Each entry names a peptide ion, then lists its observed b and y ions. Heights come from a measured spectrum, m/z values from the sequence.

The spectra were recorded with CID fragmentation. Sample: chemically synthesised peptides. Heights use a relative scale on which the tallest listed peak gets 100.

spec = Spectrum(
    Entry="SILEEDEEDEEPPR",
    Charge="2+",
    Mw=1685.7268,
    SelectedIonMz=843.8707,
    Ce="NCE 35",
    msms=[(272.172, 2, "y2"), (314.207, 3, "b3"), (369.224, 89, "y3"), (443.250, 4, "b4"), (498.267, 15, "y4"), (572.293, 4, "b5"), (627.310, 7, "y5"), (687.320, 7, "b6"), (742.337, 15, "y6"), (743.813, 35, "y12^2"), (800.355, 2, "y13^2"), (816.362, 8, "b7"), (871.379, 12, "y7"), (945.405, 8, "b8"), (1000.422, 8, "y8"), (1060.432, 8, "b9"), (1115.449, 19, "y9"), (1189.474, 14, "b10"), (1244.491, 16, "y10"), (1318.517, 100, "b11"), (1373.534, 11, "y11"), (1415.570, 3, "b12"), (1486.618, 3, "y12"), (1512.622, 1, "b13")]
)

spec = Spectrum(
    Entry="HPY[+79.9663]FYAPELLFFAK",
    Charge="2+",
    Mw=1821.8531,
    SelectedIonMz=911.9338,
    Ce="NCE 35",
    msms=[(365.218, 5, "y3"), (512.287, 5, "y4"), (543.210, 3, "b8^2"), (599.829, 8, "y10^2"), (625.371, 5, "y5"), (656.294, 5, "b10^2"), (673.363, 1, "y11^2"), (729.828, 5, "b11^2"), (738.455, 6, "y6"), (788.280, 2, "b5"), (794.878, 3, "y12^2"), (803.363, 2, "b12^2"), (838.881, 4, "b13^2"), (843.404, 100, "y13^2"), (859.317, 8, "b6"), (867.497, 3, "y7"), (964.550, 17, "y8"), (1035.587, 6, "y9"), (1085.413, 4, "b8"), (1198.497, 6, "b9"), (1311.581, 4, "b10"), (1345.719, 9, "y11"), (1458.649, 3, "b11"), (1588.749, 10, "y12"), (1605.718, 2, "b12"), (1676.755, 2, "b13")]
)

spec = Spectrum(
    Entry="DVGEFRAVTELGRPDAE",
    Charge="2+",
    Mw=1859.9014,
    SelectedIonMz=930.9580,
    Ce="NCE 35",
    msms=[(431.177, 3, "y4"), (644.300, 4, "y6"), (657.344, 1, "y12^2"), (704.336, 3, "b6"), (715.873, 13, "b13^2"), (730.878, 28, "y13^2"), (757.384, 11, "y7"), (764.399, 27, "b14^2"), (821.913, 91, "b15^2"), (823.910, 3, "y15^2"), (857.431, 9, "b16^2"), (873.444, 100, "y16^2"), (886.427, 2, "y8"), (975.489, 1, "b9"), (987.474, 5, "y9"), (1086.543, 4, "y10"), (1104.532, 10, "b10"), (1157.580, 7, "y11"), (1217.616, 3, "b11"), (1274.638, 2, "b12")]
)